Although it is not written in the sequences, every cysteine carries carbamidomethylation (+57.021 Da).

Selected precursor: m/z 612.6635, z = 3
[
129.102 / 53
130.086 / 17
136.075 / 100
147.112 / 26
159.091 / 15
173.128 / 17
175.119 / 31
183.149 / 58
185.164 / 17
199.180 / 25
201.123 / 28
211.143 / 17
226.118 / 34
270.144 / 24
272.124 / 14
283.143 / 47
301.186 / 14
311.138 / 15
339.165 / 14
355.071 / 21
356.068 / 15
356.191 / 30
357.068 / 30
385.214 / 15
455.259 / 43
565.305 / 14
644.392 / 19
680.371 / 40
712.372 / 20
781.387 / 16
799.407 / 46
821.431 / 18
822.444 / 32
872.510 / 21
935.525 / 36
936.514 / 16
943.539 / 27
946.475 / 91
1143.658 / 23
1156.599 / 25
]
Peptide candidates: {"QNLVPQPIFSFYLNR": 0.99}
Chemical formula: C87H130N22O22; Calculated mass: 1834.9730 Da; Precursor mass error: -2.4 ppm; Backbone bonds with an ion: 8 of 14; Precursor neutral mass: 1834.969 Da; Stretches of unproven order: Q1-L3, P5-Q6, P7-I8, Y12-N14
What each peak is:
[
129.102 / 53 [unassigned]
130.086 / 17 [unassigned]
136.075 / 100 [Y immonium]
147.112 / 26 [unassigned]
159.091 / 15 [unassigned]
173.128 / 17 [unassigned]
175.119 / 31 [y1]
183.149 / 58 [int(PI-CO)]
185.164 / 17 [unassigned]
199.180 / 25 [unassigned]
201.123 / 28 [unassigned]
211.143 / 17 [int(PI)]
226.118 / 34 [int(PQ)]
270.144 / 24 [unassigned]
272.124 / 14 [unassigned]
283.143 / 47 [int(FY-CO)]
301.186 / 14 [unassigned]
311.138 / 15 [int(FY)]
339.165 / 14 [b3-NH3]
355.071 / 21 [unassigned]
356.068 / 15 [unassigned]
356.191 / 30 [b3]
357.068 / 30 [unassigned]
385.214 / 15 [y3-NH3]
455.259 / 43 [b4]
565.305 / 14 [y4]
644.392 / 19 [unassigned]
680.371 / 40 [b6]
712.372 / 20 [y5]
781.387 / 16 [y6-H2O]
799.407 / 46 [y6]
821.431 / 18 [unassigned]
822.444 / 32 [unassigned]
872.510 / 21 [unassigned]
935.525 / 36 [unassigned]
936.514 / 16 [unassigned]
943.539 / 27 [unassigned]
946.475 / 91 [y7]
1143.658 / 23 [unassigned]
1156.599 / 25 [y9]
]

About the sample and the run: The biological source of the sample is Nasonia vitripennis. Proteins were proteolysed with trypsin. The mass spectrometer used for acquisition was Q Exactive HF.